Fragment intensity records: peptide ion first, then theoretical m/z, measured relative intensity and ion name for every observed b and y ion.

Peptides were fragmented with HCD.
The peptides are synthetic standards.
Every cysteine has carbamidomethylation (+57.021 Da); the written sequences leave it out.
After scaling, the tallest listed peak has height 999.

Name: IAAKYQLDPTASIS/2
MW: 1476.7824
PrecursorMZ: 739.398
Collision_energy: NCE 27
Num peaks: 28
185.128 294 b2
219.134 294 y2
256.166 82 b3
306.166 82 y3
377.203 59 y4
384.261 118 b4
452.250 188 b8 2+
500.777 106 b9 2+
547.324 129 b5
551.301 329 b10 2+
575.304 400 y6
586.819 200 b11 2+
630.335 400 b12 2+
675.382 247 b6
686.877 35 b13 2+
690.330 82 y7
788.466 400 b7
803.415 24 y8
903.493 999 b8
931.473 12 y9
1000.546 12 b9
1094.536 12 y10
1101.594 118 b10
1172.631 223 b11
1222.631 24 y11
1259.663 282 b12
1293.668 59 y12
1364.706 24 y13

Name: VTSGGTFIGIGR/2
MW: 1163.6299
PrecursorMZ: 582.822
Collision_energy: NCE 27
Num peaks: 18
175.119 10 y1
201.123 290 b2
232.140 100 y2
345.177 10 b4
345.224 20 y3
402.198 10 b5
402.246 260 y4
482.764 50 y10 2+
503.246 20 b6
515.330 110 y5
533.288 140 y11 2+
650.314 10 b7
662.398 200 y6
763.446 110 y7
820.468 150 y8
877.489 340 y9
964.521 999 y10
1065.569 150 y11

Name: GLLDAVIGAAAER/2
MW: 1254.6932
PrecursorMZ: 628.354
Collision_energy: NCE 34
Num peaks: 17
171.113 200 b2
175.119 100 y1
284.197 90 b3
304.162 30 y2
375.199 60 y3
399.224 170 b4
446.236 100 y4
470.261 140 b5
517.273 130 y5
569.329 120 b6
574.294 959 y6
682.413 10 b7
687.378 999 y7
786.447 400 y8
857.484 250 y9
972.511 390 y10
1085.595 90 y11